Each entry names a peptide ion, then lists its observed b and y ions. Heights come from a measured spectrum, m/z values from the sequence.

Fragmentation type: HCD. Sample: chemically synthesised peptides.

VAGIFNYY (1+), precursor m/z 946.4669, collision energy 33
171.11 290 b2
182.08 60 y1
228.13 999 b3
341.22 380 b4
345.14 659 y2
459.19 100 y3
488.29 80 b5
602.33 140 b6
606.26 70 y4
765.39 210 b7

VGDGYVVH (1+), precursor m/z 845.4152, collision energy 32
156.08 999 y1
255.15 879 y2
272.12 120 b3
329.15 130 b4
354.21 200 y3
492.21 589 b5
574.30 180 y5
591.28 430 b6
690.35 110 b7

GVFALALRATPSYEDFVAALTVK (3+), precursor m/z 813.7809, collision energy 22
147.11 183 y1
304.17 107 b3
347.23 97 y3
375.20 140 b4
450.28 54 b9++
460.31 107 y4
488.29 107 b5
500.80 236 b10++
531.35 140 y5
559.32 107 b6
602.39 322 y6
628.33 75 y11++
701.46 215 y7
720.37 999 y13++
738.90 107 b14++
770.90 172 y14++
828.51 54 b8
848.52 140 y8
869.94 86 b16++
884.47 107 y16++
899.55 75 b9
919.48 150 b17++
941.01 183 y17++
963.55 183 y9
976.53 301 y18++
1000.59 698 b10
1033.07 258 y19++
1068.59 150 y20++
1092.59 107 y10
1142.12 86 y21++
1147.11 64 b22++
1184.68 64 b12
1439.74 258 y13

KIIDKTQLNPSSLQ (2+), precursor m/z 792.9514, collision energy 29
147.08 639 y1
242.19 100 b2
260.16 360 y2
347.19 90 y3
355.27 140 b3
434.22 50 y4
470.30 190 b4
470.79 20 b8++
527.82 50 b9++
531.28 999 y5
576.34 40 b10++
598.39 120 b5
619.86 140 b11++
663.37 280 b12++
699.44 90 b6
719.92 270 b13++
758.40 30 y7
827.50 90 b7
940.58 260 b8
987.51 40 y9
1054.63 649 b9
1115.61 80 y10
1230.63 100 y11
1238.71 90 b11
1325.74 90 b12
1343.72 120 y12
1438.83 60 b13

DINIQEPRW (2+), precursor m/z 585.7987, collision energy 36
205.10 10 y1
229.12 430 b2
343.16 509 b3
361.20 40 y2
456.25 40 b4
458.25 999 y3
587.29 220 y4
715.35 839 y5
828.44 320 y6
942.48 519 y7

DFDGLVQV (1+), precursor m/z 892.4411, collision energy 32
246.14 250 y2
263.10 370 b2
345.21 150 y3
378.13 260 b3
435.15 999 b4
548.24 749 b5
647.30 150 b6
775.36 20 b7

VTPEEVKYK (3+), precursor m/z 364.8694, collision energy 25
147.11 50 y1
201.12 200 b2
269.17 20 y4++
310.18 60 y2
398.22 10 y6++
438.27 30 y3
446.74 999 y7++
497.27 150 y8++
537.34 40 y4
666.38 170 y5
795.42 170 y6

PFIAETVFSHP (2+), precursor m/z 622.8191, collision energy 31
116.07 390 y1
245.13 999 b2
253.13 130 y2
340.16 100 y3
344.18 20 y6++
358.21 250 b3
429.25 80 b4
487.23 90 y4
558.29 40 b5
565.29 30 b10++
574.29 40 y10++
586.30 60 y5
659.34 40 b6
687.35 100 y6
758.41 30 b7
816.39 150 y7
887.43 390 y8
905.48 20 b8
992.51 20 b9
1000.51 320 y9
1147.58 150 y10

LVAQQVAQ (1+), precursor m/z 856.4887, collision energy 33
147.08 270 y1
213.16 793 b2
218.11 380 y2
284.20 333 b3
412.26 587 b4
445.24 285 y4
540.31 999 b5
573.30 79 y5
639.38 365 b6
710.42 111 b7

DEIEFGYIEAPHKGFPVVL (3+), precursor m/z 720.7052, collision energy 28
132.10 110 y1
231.17 140 y2
245.08 999 b2
358.16 290 b3
427.29 160 y4
487.20 170 b4
497.30 30 y9++
532.82 30 y10++
597.34 20 y11++
634.27 40 b5
653.88 60 y12++
691.29 20 b6
735.41 80 y13++
759.48 30 y7
763.92 260 y14++
837.46 460 y15++
901.98 450 y16++
958.52 250 y17++
965.47 30 b17++
993.59 180 y9
1064.63 60 y10
1193.67 70 y11
1306.75 30 y12

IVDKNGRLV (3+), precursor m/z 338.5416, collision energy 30
118.09 30 y1
213.16 30 b2
231.17 30 y2
285.67 10 b5++
343.72 390 y6++
392.23 100 b7++
401.23 470 y7++
444.29 340 y4
450.77 260 y8++
558.34 999 y5
686.43 240 y6
783.45 20 b7
801.46 210 y7